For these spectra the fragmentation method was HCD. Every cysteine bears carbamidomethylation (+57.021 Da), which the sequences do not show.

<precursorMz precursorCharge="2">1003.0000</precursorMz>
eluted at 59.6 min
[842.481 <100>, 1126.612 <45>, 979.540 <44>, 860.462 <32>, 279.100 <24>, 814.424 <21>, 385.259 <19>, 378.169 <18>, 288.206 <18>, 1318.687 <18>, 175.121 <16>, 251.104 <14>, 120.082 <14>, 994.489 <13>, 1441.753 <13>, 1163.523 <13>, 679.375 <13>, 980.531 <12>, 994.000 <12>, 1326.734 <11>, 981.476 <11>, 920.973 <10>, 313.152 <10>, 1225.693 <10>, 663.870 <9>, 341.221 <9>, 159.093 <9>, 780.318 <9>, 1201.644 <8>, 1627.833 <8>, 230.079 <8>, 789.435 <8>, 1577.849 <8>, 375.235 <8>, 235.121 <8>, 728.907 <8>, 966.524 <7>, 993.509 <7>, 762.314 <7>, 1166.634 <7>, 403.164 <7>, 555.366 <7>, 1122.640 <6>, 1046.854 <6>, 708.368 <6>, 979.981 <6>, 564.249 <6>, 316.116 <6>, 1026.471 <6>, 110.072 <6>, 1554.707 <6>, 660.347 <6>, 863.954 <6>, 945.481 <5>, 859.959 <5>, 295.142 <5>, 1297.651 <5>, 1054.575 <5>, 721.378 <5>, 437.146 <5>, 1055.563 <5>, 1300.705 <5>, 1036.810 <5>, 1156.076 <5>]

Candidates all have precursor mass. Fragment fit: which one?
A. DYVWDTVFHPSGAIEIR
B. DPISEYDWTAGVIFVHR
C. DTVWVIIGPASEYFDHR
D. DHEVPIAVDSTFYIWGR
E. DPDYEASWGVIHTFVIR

A, namely DYVWDTVFHPSGAIEIR.

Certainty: very strong, 99%
What each peak is: 110.072 immonium H | 120.082 immonium F | 159.093 immonium W | 175.121 y1 | 235.121 internal HP | 251.104 a2 | 279.100 b2 | 288.206 y2 | 313.152 internal PSGA | 378.169 b3 | 403.164 internal WDT | 564.249 b4 | 663.870 y12 2+ | 721.378 y13 2+ | 762.314 b6-H2O | 780.318 b6 | 814.424 y14 2+ | 842.481 y8 | 863.954 y15 2+ | 945.481 y16 2+ | 979.540 y9 | 994.000 precursor-H2O 2+ | 994.489 precursor-NH3 2+ | 1026.471 b8 | 1126.612 y10 | 1163.523 b9 | 1225.693 y11 | 1326.734 y12 | 1441.753 y13 | 1627.833 y14
Likely co-fragmented peptide: AEDIPNTVTVGNGVGFFLR, charge 2, m/z 1003.53; its peaks: 316.116 b3 | 966.524 y9 | 1166.634 y11 | 1577.849 y15